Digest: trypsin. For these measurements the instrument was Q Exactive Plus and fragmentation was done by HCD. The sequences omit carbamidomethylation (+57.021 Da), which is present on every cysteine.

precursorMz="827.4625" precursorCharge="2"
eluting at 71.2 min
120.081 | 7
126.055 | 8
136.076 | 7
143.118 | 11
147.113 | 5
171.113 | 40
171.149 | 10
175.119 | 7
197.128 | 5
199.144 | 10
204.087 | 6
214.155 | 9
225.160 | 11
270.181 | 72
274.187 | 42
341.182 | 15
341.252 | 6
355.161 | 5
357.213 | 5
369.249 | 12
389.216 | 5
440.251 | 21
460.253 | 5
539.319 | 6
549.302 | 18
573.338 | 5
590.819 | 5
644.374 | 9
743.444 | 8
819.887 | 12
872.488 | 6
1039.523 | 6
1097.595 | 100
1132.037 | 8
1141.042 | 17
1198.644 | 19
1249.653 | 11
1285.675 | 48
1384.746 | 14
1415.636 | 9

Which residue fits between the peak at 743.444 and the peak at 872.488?
With a residue mass of 129.043, glutamate (E) matches the gap of 129.044.

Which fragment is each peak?
143.118: a2, 171.113: b2, 171.149: int. VV-CO, 175.119: y1, 199.144: int. VV, 270.181: b3, 274.187: y2, 341.252: a4, 355.161: int. PQE, 369.249: b4, 389.216: y3, 460.253: y4, 539.319: b6-H2O, 549.302: y10²⁺, 573.338: y5, 590.819: y11-H2O²⁺, 644.374: y6, 743.444: y7, 872.488: y8, 1097.595: y10, 1198.644: y11, 1285.675: y12, 1384.746: y13

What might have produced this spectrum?
AVVVSTPQEVALADVR, secure